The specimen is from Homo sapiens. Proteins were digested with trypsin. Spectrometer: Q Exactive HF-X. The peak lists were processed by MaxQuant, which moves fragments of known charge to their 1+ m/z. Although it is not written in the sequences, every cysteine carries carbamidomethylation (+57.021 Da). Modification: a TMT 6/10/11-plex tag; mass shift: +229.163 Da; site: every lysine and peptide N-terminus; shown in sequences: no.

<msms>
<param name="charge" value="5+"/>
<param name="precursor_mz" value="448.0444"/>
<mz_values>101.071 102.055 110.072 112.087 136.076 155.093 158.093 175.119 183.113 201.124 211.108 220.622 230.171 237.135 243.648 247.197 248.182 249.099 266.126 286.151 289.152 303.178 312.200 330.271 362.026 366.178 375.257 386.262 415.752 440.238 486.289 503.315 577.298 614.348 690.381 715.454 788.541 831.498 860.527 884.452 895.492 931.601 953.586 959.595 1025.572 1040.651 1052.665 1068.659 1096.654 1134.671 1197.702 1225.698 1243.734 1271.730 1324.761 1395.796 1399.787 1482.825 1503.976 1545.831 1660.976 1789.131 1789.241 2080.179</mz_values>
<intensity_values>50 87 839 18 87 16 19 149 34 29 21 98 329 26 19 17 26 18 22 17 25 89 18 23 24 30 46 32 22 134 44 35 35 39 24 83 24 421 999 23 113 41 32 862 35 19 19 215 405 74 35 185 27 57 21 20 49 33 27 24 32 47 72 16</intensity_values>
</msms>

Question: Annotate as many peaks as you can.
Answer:
175.12  y1
303.18  y2
440.24  y3
220.62  y3²⁺
577.30  y4
289.15  y4²⁺
690.38  y5
486.29  b2
614.35  b3
1134.67  b5
1271.73  b6
1399.79  b7
158.09  y1-NH3
286.15  y2-NH3
1395.80  y9-CH4SO
1482.83  b8-CH4SO
1243.73  a6
101.07  imm. Q
110.07  imm. H
112.09  imm. R-NH3
136.08  imm. Y
230.17  intact tag

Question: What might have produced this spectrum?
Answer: QQQYKHQM(ox)LHHQR
Chance of being right: 99%

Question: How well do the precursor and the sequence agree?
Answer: The calculated value is m/z 448.0443, and the resulting error is +0.3 ppm.